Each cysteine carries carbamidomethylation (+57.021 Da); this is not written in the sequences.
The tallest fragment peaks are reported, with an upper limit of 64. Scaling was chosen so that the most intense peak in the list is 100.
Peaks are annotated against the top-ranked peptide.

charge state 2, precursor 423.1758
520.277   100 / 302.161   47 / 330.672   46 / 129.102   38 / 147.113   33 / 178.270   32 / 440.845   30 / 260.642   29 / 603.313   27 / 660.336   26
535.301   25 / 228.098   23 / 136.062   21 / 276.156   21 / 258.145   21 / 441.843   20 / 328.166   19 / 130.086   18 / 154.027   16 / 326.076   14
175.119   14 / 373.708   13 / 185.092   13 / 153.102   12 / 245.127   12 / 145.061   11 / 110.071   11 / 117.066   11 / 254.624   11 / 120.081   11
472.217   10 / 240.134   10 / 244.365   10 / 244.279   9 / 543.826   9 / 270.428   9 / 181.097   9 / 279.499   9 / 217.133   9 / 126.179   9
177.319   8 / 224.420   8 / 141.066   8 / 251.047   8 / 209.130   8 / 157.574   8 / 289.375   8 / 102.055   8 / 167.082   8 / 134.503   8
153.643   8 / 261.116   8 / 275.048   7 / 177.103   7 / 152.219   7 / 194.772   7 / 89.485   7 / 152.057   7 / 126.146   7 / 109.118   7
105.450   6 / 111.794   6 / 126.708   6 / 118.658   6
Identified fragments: {"imm(E)": 102.06, "a2": 117.07, "imm(F)": 120.08, "y1-H2O": 129.10, "y1-NH3": 130.09, "b2": 145.06, "y1": 147.11, "int(PF-CO)": 217.13, "b3-H3PO4": 228.10, "int(PF)": 245.13, "y2-H2O": 258.15, "y4^2+": 260.64, "y2": 276.16, "y5-H3PO4^2+": 302.16, "b3": 326.08, "y6-H3PO4^2+": 330.67, "b5-H3PO4": 472.22, "y4": 520.28, "y5-H3PO4": 603.31, "y6-H3PO4": 660.34}
Possible peptides:
1) SGT(ph)PFEK, highly likely
Elemental formula: C34H53N8O15P
Calculated mass: 844.3368 Da
Precursor mass error: +0.3 ppm
Backbone bonds with an ion: 4 of 6
Observed mass: 844.337 Da
Residues whose order the peaks leave open: S1-G2, P4-F5

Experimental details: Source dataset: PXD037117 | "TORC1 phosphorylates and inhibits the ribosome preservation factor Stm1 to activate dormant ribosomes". Species listed for the study: Saccharomyces cerevisiae and Homo sapiens. Experimental condition: extract: phosphopeptides (Fe(III)-IMAC enrichment). Measurements were performed with Orbitrap Fusion Lumos as the instrument.